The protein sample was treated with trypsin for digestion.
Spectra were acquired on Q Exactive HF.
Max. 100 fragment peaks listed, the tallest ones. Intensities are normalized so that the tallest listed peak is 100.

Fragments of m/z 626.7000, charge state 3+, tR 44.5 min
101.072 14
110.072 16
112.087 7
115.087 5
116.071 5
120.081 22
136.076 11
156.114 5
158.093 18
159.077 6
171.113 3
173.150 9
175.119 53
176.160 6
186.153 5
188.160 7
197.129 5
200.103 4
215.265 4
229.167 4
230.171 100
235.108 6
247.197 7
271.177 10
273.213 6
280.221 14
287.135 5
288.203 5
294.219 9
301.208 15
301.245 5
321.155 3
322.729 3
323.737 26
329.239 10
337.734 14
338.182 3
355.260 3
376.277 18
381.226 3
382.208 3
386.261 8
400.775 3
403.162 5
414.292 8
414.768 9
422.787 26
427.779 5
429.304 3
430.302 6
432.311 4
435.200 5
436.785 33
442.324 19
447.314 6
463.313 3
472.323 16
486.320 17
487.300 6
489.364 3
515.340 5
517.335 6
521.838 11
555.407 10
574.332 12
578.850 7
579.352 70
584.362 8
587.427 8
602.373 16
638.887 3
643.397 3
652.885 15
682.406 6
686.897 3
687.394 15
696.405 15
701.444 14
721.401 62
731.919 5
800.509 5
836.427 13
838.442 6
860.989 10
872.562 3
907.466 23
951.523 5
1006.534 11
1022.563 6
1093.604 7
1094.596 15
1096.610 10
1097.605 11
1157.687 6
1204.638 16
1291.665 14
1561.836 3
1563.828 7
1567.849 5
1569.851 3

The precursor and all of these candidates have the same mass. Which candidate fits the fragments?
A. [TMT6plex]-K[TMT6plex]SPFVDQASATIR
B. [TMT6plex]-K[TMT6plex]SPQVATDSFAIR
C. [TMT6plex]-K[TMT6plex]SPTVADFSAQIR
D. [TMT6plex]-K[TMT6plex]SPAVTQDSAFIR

C
Matched b and y ions stand at 8 for A, 9 for B, 23 for C and 11 for D.

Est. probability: 0.99
Peak identities:
mz,ion
175.119,y1
288.203,y2
487.300,y4
574.332,y5
721.401,y6
836.427,y7
907.466,y8
1006.534,y9
1204.638,y11
1291.665,y12
587.427,b1
294.219,b1++
337.734,b2++
386.261,b3++
872.562,b4
436.785,b4++
486.320,b5++
521.838,b6++
1157.687,b7
579.352,b7++
652.885,b8++
696.405,b9++
731.919,b10++
158.093,y1-NH3
271.177,y2-NH3
427.779,b4-H2O++
687.394,b9-H2O++
159.077,internal-SA
171.113,internal-VA
200.103,internal-AQ
235.108,internal-FS
287.135,internal-SAQ
101.072,imm Q
112.087,imm R-NH3
120.081,imm F
230.171,intact tag